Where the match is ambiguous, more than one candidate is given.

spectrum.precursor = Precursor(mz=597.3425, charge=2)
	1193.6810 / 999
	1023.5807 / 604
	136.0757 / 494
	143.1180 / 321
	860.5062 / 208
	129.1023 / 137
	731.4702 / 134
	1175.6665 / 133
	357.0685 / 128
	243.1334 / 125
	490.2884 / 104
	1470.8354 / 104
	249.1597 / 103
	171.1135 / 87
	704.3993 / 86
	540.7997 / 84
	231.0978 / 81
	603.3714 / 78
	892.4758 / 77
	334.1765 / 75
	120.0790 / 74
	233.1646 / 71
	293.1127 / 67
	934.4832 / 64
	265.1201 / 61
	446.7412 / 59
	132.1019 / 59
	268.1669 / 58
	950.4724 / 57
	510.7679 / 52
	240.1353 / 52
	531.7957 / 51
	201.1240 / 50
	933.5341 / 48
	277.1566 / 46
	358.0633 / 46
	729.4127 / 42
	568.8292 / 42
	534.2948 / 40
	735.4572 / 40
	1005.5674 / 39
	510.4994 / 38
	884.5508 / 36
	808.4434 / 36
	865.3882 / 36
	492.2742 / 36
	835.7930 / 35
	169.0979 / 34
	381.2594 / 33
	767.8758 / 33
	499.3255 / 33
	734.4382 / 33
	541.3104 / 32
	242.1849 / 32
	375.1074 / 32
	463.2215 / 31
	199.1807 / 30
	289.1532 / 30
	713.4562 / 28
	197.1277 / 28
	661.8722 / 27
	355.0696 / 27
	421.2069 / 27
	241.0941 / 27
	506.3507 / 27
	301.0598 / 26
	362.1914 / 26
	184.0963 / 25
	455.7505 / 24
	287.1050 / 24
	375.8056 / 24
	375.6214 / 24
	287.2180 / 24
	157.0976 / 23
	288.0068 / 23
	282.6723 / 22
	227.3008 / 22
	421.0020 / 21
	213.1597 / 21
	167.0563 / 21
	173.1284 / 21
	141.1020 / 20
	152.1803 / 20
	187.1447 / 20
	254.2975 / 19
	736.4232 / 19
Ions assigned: y(1)+ = 132.10, y(3)+ = 362.19, y(4)+ = 490.29, y(5)+ = 603.37, y(6)+ = 731.47, y(7)+ = 860.51, y(8)+ = 1023.58, y(9)++ = 568.83, b(2)+ = 171.11, b(3)+ = 334.18, b(4)+ = 463.22, b(6)+ = 704.40, b(8)+ = 933.53, b(9)++ = 531.80, y(2)-H2O+ = 243.13, y(6)-H2O+ = 713.46, y(8)-H2O+ = 1005.57, a(2)+ = 143.12, p+ = 1193.68, int(TE) = 231.10, int(KL) = 242.18, int(LY-CO) = 249.16, int(YE-CO) = 265.12, int(LY) = 277.16, int(YE) = 293.11, int(YEK) = 421.21, int(EKLK) = 499.33, int(LYEK) = 534.29, immonium Y = 136.08
ID: GLYEKLKTEL
Match probability: 99%
Lower-ranked matches: nothing close
Modified residues: none | Error: +0.1 ppm | Matched intensity: 63% | Taxon: Homo sapiens | Stretches of unproven order: none

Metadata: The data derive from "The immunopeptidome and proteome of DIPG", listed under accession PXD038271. Taxon: Homo sapiens. Cell pellets lysed in IGEPAL buffer; serial immunoaffinity capture (BB7.2 then W6/32); acid elution, 5 kDa filter, C18 desalting, iRT spike; nanoLC-MS/MS on Q Exactive Plus, DDA, HCD. Conditions of this sample: strain: SU-DIPG35; material: cultured cells; health: diffuse intrinsic pontine glioma; medium: tumor stem medium; extract: HLA-A2 peptide pull-down (BB7.2); method: Q Exactive Plus, nanoLC-MS/MS DDA. Digestion: none; peptides measured without protease treatment.